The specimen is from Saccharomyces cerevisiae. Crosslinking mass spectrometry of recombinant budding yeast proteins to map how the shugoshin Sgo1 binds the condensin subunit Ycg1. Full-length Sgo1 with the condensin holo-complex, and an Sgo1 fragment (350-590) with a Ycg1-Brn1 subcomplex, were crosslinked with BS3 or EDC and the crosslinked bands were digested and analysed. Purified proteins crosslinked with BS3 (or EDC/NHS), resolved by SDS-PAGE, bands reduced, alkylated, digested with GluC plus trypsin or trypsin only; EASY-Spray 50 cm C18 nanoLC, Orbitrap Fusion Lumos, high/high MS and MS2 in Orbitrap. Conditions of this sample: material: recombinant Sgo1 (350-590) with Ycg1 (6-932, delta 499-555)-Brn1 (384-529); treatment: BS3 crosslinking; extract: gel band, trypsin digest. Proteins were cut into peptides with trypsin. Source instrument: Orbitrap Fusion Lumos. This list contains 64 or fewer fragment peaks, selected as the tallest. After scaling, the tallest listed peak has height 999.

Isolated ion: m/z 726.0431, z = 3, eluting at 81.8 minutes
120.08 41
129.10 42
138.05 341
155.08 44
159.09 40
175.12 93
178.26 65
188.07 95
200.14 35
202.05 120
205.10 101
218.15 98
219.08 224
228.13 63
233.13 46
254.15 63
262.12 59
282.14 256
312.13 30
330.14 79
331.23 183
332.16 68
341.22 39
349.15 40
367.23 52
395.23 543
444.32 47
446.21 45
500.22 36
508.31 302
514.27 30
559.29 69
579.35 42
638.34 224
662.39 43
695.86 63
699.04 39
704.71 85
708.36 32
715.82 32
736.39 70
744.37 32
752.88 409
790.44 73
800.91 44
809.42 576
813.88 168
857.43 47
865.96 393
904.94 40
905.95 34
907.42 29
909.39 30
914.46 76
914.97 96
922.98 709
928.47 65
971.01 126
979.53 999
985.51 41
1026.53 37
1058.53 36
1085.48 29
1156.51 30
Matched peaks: 175.12 -> y1 +R, 790.44 -> y6, 638.34 -> y10(2+), 695.86 -> y11(2+) +D, 752.88 -> y12(2+) +N, 809.42 -> y13(2+) +I, 865.96 -> y14(2+) +L, 922.98 -> y15(2+) +N, 979.53 -> y16(2+) +L, 219.08 -> b2 +AM(+15.99), 332.16 -> b3 +L, 446.21 -> b4 +N, 559.29 -> b5 +L, 744.37 -> y12-NH3(2+), 800.91 -> y13-NH3(2+), 914.46 -> y15-NH3(2+), 971.01 -> y16-NH3(2+), 155.08 -> b2-CH4SO, 928.47 -> b16-NH3(2+), 704.71 -> precursor-CH4SO(3+), 200.14 -> internal-LN-CO, 228.13 -> internal-LN, 341.22 -> internal-LNL, 914.97 -> y15-NH3(2+) iso1
Peptide: AM(+15.99)LNLINDNNTRPYILER (prob. 99%)
Formula: C93H154N28O30S
Precursor error: -1.5 ppm
Cleavages seen: 9 of 17
Neutral mass: 2175.107 Da
Peptide ends: one end was not made by the enzyme